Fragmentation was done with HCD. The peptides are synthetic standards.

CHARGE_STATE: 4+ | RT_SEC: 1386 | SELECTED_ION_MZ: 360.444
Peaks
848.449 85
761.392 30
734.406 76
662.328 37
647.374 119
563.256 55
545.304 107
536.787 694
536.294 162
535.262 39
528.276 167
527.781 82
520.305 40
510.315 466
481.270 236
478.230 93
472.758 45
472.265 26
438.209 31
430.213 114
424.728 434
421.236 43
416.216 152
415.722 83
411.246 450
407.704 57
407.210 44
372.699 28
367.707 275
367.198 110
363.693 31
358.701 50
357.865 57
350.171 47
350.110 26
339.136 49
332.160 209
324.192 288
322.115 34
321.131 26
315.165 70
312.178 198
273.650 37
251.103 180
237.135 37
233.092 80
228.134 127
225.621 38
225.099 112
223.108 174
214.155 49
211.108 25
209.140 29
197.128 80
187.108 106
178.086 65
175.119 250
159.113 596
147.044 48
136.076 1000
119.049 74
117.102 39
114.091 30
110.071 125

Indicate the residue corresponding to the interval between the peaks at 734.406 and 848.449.
The spacing of 114.043 matches asparagine (N), whose residue mass is 114.043.

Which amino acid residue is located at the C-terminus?
Arginine (R)

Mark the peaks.
* 110.071 = imm. H
* 136.076 = imm. Y
* 159.113 = int. SV-CO
* 175.119 = y1
* 187.108 = int. SV
* 209.140 = int. HV-CO
* 223.108 = a2
* 225.099 = int. SH
* 228.134 = int. VQ
* 233.092 = b2-H2O
* 237.135 = int. HV
* 251.103 = b2
* 312.178 = y2
* 315.165 = int. SVQ
* 324.192 = y5^2
* 332.160 = b3-H2O
* 350.171 = b3
* 358.701 = y6-H2O^2
* 367.707 = y6^2
* 411.246 = y3
* 415.722 = y7-H2O^2
* 416.216 = y7-NH3^2
* 424.728 = y7^2
* 438.209 = int. NSHV
* 472.265 = y8-H2O^2
* 472.758 = y8-NH3^2
* 478.230 = b4
* 481.270 = y8^2
* 510.315 = y4
* 536.294 = y9-H2O^2
* 536.787 = y9-NH3^2
* 545.304 = y9^2
* 647.374 = y5
* 734.406 = y6
* 848.449 = y7

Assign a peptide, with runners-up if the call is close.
{"YSVQINSHVVHR": "confident"}

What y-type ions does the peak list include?
y1, y2, y3, y4, y5, y6, y7, y8 and y9.

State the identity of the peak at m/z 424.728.
The peak at m/z 424.728 comes from y7^2, that is, the last 7 residues (NSHVVHR), charge 2+.